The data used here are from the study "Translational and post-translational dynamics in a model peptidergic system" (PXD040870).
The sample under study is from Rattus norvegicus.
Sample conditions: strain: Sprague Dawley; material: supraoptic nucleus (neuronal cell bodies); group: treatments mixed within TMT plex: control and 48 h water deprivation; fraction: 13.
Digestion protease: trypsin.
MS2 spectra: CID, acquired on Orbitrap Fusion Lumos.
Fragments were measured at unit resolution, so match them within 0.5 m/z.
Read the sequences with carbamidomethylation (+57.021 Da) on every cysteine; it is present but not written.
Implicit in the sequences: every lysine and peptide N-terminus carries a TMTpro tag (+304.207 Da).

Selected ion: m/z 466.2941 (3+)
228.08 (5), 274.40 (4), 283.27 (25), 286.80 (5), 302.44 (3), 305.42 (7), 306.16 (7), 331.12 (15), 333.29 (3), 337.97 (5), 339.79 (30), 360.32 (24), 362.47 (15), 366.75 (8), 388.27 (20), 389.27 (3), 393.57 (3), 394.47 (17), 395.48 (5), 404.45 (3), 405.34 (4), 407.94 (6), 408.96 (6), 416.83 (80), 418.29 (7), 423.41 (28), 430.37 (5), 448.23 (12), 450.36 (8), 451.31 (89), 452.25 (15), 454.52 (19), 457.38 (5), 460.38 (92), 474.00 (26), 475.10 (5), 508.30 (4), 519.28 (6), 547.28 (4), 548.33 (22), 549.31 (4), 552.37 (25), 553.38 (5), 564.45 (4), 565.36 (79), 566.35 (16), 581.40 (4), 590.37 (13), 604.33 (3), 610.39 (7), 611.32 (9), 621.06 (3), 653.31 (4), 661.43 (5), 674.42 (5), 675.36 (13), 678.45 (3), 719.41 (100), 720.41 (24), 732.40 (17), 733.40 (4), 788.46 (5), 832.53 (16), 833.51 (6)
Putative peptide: ITAELNK, probability 0.98
Modified residues: only the fixed ones | Formula: C50[13C]14H111N11[15N]4O18 | Error: +1.6 ppm | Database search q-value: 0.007 | From protein: MTCL family member 3 (Mtcl3, A0ABK0L8H3) | Residues: 670-676 | Residues the ladder does not order: none
Annotated peaks: 283.27 y2(2+), 339.79 y3(2+), 360.32 b4(2+), 416.83 b5(2+), 418.29 b1, 451.31 y1, 452.25 y1+i, 460.38 parent-H2O(3+), 474.00 b6(2+), 519.28 b2, 548.33 y2-NH3, 549.31 y2-NH3+i, 565.36 y2, 566.35 y2+i, 590.37 b3, 661.43 y3-NH3, 678.45 y3, 719.41 b4, 720.41 b4+i, 832.53 b5, 833.51 b5+i